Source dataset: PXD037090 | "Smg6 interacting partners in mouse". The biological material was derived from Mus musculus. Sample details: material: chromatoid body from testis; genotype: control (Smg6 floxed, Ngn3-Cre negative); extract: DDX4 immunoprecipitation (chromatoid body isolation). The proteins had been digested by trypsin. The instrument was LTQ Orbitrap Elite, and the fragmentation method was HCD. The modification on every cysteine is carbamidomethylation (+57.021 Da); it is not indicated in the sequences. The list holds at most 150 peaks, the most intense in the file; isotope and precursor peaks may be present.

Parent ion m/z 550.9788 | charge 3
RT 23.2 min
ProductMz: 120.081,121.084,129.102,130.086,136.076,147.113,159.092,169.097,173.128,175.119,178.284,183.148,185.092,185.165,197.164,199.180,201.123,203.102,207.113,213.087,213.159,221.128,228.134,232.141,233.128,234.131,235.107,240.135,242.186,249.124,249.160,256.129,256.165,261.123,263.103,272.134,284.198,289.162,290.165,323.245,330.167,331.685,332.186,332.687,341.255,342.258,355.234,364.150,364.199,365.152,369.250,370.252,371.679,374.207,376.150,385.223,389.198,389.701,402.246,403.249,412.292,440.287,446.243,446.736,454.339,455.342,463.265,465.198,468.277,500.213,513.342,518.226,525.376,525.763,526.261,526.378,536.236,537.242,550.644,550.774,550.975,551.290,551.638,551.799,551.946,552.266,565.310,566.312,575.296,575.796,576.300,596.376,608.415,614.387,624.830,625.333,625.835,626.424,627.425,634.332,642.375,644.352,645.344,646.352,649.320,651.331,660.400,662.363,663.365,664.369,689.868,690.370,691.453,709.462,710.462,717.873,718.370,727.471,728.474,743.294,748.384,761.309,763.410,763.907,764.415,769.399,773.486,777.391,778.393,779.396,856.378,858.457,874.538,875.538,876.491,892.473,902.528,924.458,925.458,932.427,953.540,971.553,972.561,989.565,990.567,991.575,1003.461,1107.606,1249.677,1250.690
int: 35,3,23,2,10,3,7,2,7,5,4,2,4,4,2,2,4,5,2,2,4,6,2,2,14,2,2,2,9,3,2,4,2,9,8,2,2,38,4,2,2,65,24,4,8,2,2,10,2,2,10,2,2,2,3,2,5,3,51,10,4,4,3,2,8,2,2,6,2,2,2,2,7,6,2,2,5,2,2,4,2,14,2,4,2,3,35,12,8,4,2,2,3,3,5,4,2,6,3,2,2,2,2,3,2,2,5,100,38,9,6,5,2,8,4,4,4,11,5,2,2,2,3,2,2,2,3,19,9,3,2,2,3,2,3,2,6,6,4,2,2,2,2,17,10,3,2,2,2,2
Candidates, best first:
- LKVLATTFDPYLGGR [almost certain, 99%]
Modifications: none
Chemical formula: C77H123N19O21
Precursor error: +0.3 ppm
Bonds covered: 13 of 14
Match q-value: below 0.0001
Protein: Heat shock 70 kDa protein 4L (Hspa4l, P48722)
Precursor neutral mass: 1649.915 Da
Order not shown by the fragments: L1-K2
Peak assignments:
m/z 175.119: y1
m/z 232.141: y2
m/z 289.162: y3
m/z 402.246: y4
m/z 565.310: y5
m/z 662.363: y6
m/z 331.685: y6++
m/z 777.391: y7
m/z 389.198: y7++
m/z 924.458: y8
m/z 242.186: b2
m/z 341.255: b3
m/z 454.339: b4
m/z 525.376: b5
m/z 626.424: b6
m/z 727.471: b7
m/z 874.538: b8
m/z 989.565: b9
m/z 1249.677: b11
m/z 272.134: y3-NH3
m/z 385.223: y4-NH3
m/z 323.245: b3-H2O
m/z 608.415: b6-H2O
m/z 709.462: b7-H2O
m/z 355.234: b7-H2O++
m/z 971.553: b9-H2O
m/z 550.975: p+++
m/z 185.092: internal DP-CO
m/z 185.165: internal VL-CO
m/z 203.102: internal TT
m/z 213.087: internal DP
m/z 213.159: internal VL
m/z 221.128: internal TF-CO
m/z 228.134: internal LGG
m/z 233.128: internal PY-CO
m/z 235.107: internal FD-CO
m/z 249.124: internal TF
m/z 261.123: internal PY
m/z 263.103: internal FD
m/z 284.198: internal VLA
m/z 364.150: internal TFD
m/z 374.207: internal PYL
m/z 376.150: internal DPY
m/z 412.292: internal KVLA
m/z 465.198: internal TTFD
m/z 120.081: F immonium
m/z 136.076: Y immonium
m/z 121.084: F immonium 13C
m/z 234.131: internal PY-CO 13C
m/z 290.165: y3 13C
m/z 332.186: y6++ 13C
m/z 332.687: y6++ 13C2
m/z 342.258: b3 13C
m/z 365.152: internal TFD 13C
m/z 389.701: y7++ 13C
m/z 403.249: y4 13C
m/z 455.342: b4 13C
m/z 526.378: b5 13C
m/z 566.312: y5 13C
m/z 627.425: b6 13C
m/z 663.365: y6 13C
m/z 664.369: y6 13C2
m/z 710.462: b7-H2O 13C
m/z 728.474: b7 13C
m/z 778.393: y7 13C
m/z 779.396: y7 13C2
m/z 875.538: b8 13C
m/z 925.458: y8 13C
m/z 972.561: b9-H2O 13C
m/z 990.567: b9 13C
m/z 991.575: b9 13C2
m/z 1250.690: b11 13C
Apparently also in the isolation window: SIELGTLTIR, charge 2, m/z 551.83; its peaks: b2 201.123, b3 330.167, y6 660.400, y7 773.486, y8 902.528